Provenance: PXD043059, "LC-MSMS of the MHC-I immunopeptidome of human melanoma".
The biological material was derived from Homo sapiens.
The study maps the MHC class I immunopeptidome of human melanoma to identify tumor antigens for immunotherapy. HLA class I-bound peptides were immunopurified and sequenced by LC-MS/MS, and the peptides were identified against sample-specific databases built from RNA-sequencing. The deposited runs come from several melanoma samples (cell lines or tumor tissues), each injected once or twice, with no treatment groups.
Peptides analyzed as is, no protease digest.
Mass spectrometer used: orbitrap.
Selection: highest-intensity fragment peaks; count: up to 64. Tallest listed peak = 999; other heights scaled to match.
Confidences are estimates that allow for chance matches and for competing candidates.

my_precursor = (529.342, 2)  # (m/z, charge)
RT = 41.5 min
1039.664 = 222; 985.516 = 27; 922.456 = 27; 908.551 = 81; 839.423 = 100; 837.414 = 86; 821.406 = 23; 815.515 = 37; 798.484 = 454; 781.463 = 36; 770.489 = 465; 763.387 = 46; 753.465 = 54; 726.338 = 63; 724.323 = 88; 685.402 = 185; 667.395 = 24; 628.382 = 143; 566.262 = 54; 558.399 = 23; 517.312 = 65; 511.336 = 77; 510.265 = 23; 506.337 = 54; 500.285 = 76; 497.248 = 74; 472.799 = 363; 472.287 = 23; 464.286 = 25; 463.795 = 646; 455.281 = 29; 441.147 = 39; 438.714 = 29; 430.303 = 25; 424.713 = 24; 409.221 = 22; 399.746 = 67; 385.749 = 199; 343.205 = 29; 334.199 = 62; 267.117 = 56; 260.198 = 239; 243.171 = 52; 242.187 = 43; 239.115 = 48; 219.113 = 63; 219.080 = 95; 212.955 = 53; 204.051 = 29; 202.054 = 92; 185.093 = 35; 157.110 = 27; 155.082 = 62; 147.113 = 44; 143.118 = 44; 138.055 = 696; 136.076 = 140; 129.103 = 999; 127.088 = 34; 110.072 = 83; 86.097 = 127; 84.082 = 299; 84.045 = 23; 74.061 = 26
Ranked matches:
  RITEKGLKL (confidence 99%)
Mods: none
Calculated mass: 1056.6655 Da
Matched intensity: 41%
Backbone bonds with an ion: 5 of 8
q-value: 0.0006
Observed mass: 1056.669 Da
Explained peaks:
1039.664 = 222 "n/a"; 985.516 = 27 "n/a"; 922.456 = 27 "n/a"; 908.551 = 81 "n/a"; 839.423 = 100 "n/a"; 837.414 = 86 "n/a"; 821.406 = 23 "n/a"; 815.515 = 37 "n/a"; 798.484 = 454 "b7"; 781.463 = 36 "b7-NH3"; 770.489 = 465 "a7"; 763.387 = 46 "n/a"; 753.465 = 54 "n/a"; 726.338 = 63 "n/a"; 724.323 = 88 "n/a"; 685.402 = 185 "b6"; 667.395 = 24 "b6-H2O"; 628.382 = 143 "b5"; 566.262 = 54 "n/a"; 558.399 = 23 "y5"; 517.312 = 65 "n/a"; 511.336 = 77 "n/a"; 510.265 = 23 "n/a"; 506.337 = 54 "n/a"; 500.285 = 76 "b4"; 497.248 = 74 "n/a"; 472.799 = 363 "n/a"; 472.287 = 23 "a4"; 464.286 = 25 "n/a"; 463.795 = 646 "b8^2"; 455.281 = 29 "b8-NH3^2"; 441.147 = 39 "n/a"; 438.714 = 29 "n/a"; 430.303 = 25 "y4"; 424.713 = 24 "n/a"; 409.221 = 22 "n/a"; 399.746 = 67 "b7^2"; 385.749 = 199 "n/a"; 343.205 = 29 "b6^2"; 334.199 = 62 "b6-H2O^2"; 267.117 = 56 "n/a"; 260.198 = 239 "y2"; 243.171 = 52 "y2-NH3"; 242.187 = 43 "y2-H2O"; 239.115 = 48 "n/a"; 219.113 = 63 "n/a"; 219.080 = 95 "n/a"; 212.955 = 53 "n/a"; 204.051 = 29 "n/a"; 202.054 = 92 "n/a"; 185.093 = 35 "n/a"; 157.110 = 27 "n/a"; 155.082 = 62 "n/a"; 147.113 = 44 "n/a"; 143.118 = 44 "n/a"; 138.055 = 696 "n/a"; 136.076 = 140 "n/a"; 129.103 = 999 "n/a"; 127.088 = 34 "n/a"; 110.072 = 83 "n/a"; 86.097 = 127 "imm L/I"; 84.082 = 299 "imm K-NH3"; 84.045 = 23 "imm E-H2O"; 74.061 = 26 "imm T"